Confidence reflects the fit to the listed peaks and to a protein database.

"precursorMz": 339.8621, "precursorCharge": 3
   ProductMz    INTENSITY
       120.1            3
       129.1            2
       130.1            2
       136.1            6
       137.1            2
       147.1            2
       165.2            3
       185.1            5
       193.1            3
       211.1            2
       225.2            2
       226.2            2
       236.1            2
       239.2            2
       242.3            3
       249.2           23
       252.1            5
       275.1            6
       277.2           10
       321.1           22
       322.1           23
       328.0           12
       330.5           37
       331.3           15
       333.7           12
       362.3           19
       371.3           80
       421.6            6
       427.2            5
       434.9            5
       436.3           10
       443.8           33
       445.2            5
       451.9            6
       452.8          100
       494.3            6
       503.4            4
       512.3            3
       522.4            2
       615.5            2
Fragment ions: 147.1: y1, 503.4: y4, 252.1: y4^2+, 321.1: y5^2+, 371.3: y6^2+, 452.8: y7^2+, 277.2: b2, 436.3: b7^2+, 129.1: y1-H2O, 362.3: y6-H2O^2+, 443.8: y7-H2O^2+, 249.2: a2 or b4-H2O^2+, 136.1: immonium Y
Sequence: LYTHLKDK
Match probability: 98%
Modifications: none | Elemental formula: C47H76N12O13 | Error: -1.0 ppm | Matched intensity: 65% | Measured neutral mass: 1016.564 Da | Order taken from the database: L5-D7

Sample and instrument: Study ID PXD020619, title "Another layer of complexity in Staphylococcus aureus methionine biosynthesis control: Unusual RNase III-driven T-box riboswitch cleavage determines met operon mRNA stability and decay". In terms of species, the sample is from Staphylococcus aureus subsp. aureus str. Newman. Sample conditions: strain: Newman; material: cells; medium: chemically defined medium without methionine; treatment: methionine addition after methionine deprivation; dose: 10 mM methionine. Cleavage enzyme: trypsin. Fragment masses are of low resolution, good to about 0.5 m/z.